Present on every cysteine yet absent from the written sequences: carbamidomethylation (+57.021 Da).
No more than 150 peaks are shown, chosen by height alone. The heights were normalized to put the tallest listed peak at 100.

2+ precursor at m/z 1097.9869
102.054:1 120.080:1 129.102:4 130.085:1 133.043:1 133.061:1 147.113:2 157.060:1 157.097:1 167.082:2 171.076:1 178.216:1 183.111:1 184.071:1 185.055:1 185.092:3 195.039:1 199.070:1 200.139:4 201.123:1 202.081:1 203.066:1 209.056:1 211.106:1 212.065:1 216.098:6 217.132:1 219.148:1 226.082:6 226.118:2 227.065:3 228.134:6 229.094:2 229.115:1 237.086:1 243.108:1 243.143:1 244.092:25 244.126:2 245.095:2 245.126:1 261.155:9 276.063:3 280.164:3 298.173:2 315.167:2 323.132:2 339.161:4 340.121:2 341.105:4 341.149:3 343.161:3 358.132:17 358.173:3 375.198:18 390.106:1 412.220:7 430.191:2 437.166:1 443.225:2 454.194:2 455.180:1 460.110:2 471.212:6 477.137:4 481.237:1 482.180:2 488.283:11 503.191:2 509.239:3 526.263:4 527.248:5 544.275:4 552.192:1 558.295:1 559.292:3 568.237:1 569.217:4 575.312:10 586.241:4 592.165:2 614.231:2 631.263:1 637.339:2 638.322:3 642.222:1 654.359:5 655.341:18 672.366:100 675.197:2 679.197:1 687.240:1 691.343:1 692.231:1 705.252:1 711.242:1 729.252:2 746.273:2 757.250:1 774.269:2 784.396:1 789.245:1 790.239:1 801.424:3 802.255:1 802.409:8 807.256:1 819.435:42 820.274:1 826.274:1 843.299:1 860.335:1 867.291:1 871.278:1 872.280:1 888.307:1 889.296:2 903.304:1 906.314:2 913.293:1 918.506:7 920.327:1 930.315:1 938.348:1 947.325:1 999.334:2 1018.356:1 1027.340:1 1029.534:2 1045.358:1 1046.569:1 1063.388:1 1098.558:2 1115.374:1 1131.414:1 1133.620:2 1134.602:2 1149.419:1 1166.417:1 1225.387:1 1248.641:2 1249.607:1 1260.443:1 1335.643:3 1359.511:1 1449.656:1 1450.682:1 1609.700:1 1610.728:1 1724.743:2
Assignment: NENLDCNSDSQVFPSLNNK, probability 99%
PTMs: only the fixed ones | Elemental formula: C89H139N27O36S | Calculated monoisotopic mass: 2193.9597 Da | Precursor error: -0.2 ppm | Share of listed intensity explained: 80% | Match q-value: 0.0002 | Observed mass: 2193.959 Da
Explained peaks:
672.366	y6
819.435	y7
244.092	b2
375.198	y3
655.341	y6-17
358.132	b3
488.283	y4
575.312	y5
261.155	y2
802.409	y7-17
918.506	y8
412.220	internal PSLN
216.098	a2
471.212	b4
228.134	internal NL
226.082	b2-18
654.359	y6-18
129.102	y1-18
477.137	internal DCNS
200.139	internal NL-28
526.263	internal PSLNN
569.217	b5-17
341.105	b3-17
586.241	b5
358.173	y3-17
801.424	y7-18
1335.643	y12
280.164	internal PSL-18
343.161	internal NLD
276.063	internal DC
227.065	b2-17
185.092	internal PS
298.173	internal PSL
315.167	internal SQV
147.113	y1
244.126	y2-17
229.094	internal NN
340.121	b3-18
167.082	internal PS-18
1248.641	y11
245.095	b2 M+1
1029.534	y9-17
746.273	b6
1724.743	y15
503.191	internal NLDC
454.194	b4-17
430.191	internal DSQV
729.252	b6-17
443.225	a4
185.055	internal SD-18
390.106	internal DCN
183.111	internal SL-18
568.237	b5-18
843.299	b7-17
202.081	internal NS
558.295	y5-17
133.043	imm C(cam)
1045.358	b9-17
217.132	internal FP-28
184.071	internal NS-18
245.126	internal FP
201.123	internal SL
102.054	imm E
1149.419	b10
157.097	internal PS-28
120.080	imm F
130.085	y1-17
243.143	y2-18
1359.511	b12-17
1046.569	y9
1609.700	y14
1260.443	b11-17
930.315	b8-17
1131.414	b10-18
860.335	b7
203.066	internal SD

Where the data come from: For digestion, trypsin was used. Recorded on Orbitrap Fusion Lumos.